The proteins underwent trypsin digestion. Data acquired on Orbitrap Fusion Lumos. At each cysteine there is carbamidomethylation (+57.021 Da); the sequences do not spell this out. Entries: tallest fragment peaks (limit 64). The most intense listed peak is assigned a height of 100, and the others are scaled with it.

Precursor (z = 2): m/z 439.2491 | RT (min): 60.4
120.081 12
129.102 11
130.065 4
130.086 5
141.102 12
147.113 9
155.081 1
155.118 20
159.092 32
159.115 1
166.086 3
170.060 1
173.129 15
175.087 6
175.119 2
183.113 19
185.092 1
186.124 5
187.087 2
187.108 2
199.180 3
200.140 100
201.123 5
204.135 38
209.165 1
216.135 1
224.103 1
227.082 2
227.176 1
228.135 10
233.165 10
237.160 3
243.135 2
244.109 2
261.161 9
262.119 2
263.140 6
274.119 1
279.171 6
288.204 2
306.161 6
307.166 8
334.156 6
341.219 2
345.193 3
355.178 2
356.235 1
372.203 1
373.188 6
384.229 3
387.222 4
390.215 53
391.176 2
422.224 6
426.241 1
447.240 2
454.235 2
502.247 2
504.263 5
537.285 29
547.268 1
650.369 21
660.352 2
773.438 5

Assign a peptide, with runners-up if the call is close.
NILFWGK (99%)

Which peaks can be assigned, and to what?
y1 +K: 147.113
y2 +G: 204.135
y3 +W: 390.215
y4 +F: 537.285
y5 +L: 650.369
b2 +NI: 228.135
b3 +L: 341.219
y1-H2O: 129.102
y1-NH3: 130.086
y2-H2O: 186.124
y2-NH3: 187.108
y3-H2O: 372.203
y3-NH3: 373.188
a2: 200.140
int(IL-CO): 199.180
int(IL): 227.176
int(LF-CO): 233.165
int(WG): 244.109
int(LF): 261.161
int(FW-CO): 306.161
int(FW): 334.156
int(FWG): 391.176
int(LFW): 447.240
int(LFWG): 504.263
imm(F): 120.081
imm(W): 159.092

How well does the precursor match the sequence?
Theoretical m/z = 439.2502, thus error = -2.4 ppm.

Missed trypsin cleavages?
There are none.

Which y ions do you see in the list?
y1, y2, y3, y4 and y5.

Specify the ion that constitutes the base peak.
Assignment for m/z 200.140: a2, i.e. the first 2 residues (NI), charge 1+, minus CO.